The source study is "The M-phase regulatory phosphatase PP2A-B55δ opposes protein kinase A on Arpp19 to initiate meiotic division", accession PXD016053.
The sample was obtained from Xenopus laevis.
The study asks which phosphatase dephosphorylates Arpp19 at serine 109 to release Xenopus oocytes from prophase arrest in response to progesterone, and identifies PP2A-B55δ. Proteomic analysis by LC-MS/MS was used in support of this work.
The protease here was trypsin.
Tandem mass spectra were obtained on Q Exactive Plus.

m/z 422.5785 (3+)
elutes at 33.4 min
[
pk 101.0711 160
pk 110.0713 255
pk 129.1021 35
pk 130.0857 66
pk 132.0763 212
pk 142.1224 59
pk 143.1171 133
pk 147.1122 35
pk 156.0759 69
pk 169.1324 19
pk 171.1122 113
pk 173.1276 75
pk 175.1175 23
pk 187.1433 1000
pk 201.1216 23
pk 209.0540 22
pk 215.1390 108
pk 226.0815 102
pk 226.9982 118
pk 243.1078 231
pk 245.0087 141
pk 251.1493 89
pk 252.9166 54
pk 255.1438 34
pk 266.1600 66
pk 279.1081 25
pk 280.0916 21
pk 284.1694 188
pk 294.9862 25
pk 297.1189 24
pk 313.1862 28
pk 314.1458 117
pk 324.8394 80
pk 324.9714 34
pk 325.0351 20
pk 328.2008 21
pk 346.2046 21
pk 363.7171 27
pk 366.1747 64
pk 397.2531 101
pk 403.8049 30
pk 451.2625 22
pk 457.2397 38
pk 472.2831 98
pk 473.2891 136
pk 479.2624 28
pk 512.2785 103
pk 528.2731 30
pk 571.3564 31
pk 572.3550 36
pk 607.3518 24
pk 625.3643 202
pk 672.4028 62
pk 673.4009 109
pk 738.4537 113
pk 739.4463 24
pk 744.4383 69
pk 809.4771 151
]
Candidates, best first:
  TINQALLDLHK: confident
Modified residues: none; Theoretical neutral mass: 1264.7139 Da; Precursor mass error: -0.2 ppm; Matched intensity: 61%; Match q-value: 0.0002; Taxon: Xenopus laevis; Neutral mass: 1264.714 Da; Order taken from the database: T1-I2, N3-Q4
Fragment annotation:
m/z 147.1122: y1
m/z 284.1694: y2
m/z 397.2531: y3
m/z 512.2785: y4
m/z 625.3643: y5
m/z 313.1862: y5 2+
m/z 738.4537: y6
m/z 809.4771: y7
m/z 215.1390: b2
m/z 457.2397: b4
m/z 528.2731: b5
m/z 129.1021: y1-H2O
m/z 130.0857: y1-NH3
m/z 266.1600: y2-H2O
m/z 607.3518: y5-H2O
m/z 187.1433: a2
m/z 243.1078: NQ internal
m/z 251.1493: LH internal
m/z 314.1458: NQA internal
m/z 366.1747: DLH internal
m/z 479.2624: LDLH internal
m/z 101.0711: immonium Q
m/z 110.0713: immonium H